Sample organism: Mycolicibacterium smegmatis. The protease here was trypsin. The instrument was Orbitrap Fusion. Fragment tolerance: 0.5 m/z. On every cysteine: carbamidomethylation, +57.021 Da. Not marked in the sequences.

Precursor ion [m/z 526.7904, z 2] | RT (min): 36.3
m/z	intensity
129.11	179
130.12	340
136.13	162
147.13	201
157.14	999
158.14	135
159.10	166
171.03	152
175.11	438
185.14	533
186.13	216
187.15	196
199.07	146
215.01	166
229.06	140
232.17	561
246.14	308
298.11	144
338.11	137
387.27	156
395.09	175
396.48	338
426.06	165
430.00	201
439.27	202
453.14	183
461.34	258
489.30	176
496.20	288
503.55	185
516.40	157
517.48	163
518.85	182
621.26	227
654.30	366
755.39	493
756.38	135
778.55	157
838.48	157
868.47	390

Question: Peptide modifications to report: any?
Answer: No, nothing to report.

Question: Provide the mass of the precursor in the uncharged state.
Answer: Mass (neutral) 1051.566 Da, computed as (m/z − 1.00728) × 2.

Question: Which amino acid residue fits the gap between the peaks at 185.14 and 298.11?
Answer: The residue mass of leucine or isoleucine (L/I) is 113.08, which matches the gap of 112.97.

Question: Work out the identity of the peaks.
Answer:
| m/z | ion |
|---|---|
| 175.11 | y1 |
| 496.20 | y4 |
| 654.30 | y6 |
| 755.39 | y7 |
| 868.47 | y8 |
| 185.14 | b2 |
| 298.11 | b3 |
| 157.14 | a2 or y1-H2O |
| 136.13 | Y immonium |
| 756.38 | y7 iso1 |

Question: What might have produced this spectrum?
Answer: AILTSAYASR
Chance of being right: 99%

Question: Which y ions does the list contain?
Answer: y1, y4, y6, y7 and y8.

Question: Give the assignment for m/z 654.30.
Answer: That's y6 at m/z 654.30, in other words the last 6 residues (SAYASR), charge 1+.

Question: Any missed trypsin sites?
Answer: The peptide contains none.

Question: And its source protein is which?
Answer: Glycerol dehydratase large subunit (MSMEG_6321, A0R5V1), residues 256 to 265; the same sequence is also encoded elsewhere (other genes: 1).